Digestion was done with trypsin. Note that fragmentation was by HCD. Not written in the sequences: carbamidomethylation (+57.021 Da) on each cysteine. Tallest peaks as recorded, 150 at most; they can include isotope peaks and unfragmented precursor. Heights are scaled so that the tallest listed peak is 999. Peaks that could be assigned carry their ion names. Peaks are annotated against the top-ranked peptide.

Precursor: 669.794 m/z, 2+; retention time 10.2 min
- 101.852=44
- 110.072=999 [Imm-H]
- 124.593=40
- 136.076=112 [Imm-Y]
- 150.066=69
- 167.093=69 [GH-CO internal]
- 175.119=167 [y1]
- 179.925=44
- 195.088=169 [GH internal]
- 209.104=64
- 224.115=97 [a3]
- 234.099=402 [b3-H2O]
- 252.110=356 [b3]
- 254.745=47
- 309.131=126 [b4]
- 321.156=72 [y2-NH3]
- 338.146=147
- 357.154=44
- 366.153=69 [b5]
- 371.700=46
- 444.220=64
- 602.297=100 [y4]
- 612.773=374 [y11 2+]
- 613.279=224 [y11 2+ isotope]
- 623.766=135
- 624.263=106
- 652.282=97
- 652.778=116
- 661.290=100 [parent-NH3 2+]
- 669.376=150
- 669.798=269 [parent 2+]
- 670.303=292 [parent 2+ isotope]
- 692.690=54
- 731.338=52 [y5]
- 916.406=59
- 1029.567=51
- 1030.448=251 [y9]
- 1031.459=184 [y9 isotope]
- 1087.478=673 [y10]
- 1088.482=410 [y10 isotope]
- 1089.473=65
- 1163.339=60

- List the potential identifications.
  GGHGGGGQETYYR
Probability: 99%

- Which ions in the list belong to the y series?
  y1, y4, y5, y9, y10 and y11.

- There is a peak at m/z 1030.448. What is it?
  The signal at m/z 1030.448 corresponds to y9, namely the last 9 residues (GGGQETYYR), charge 1+.

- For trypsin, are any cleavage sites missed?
  No.

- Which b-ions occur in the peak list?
  b3, b4 and b5.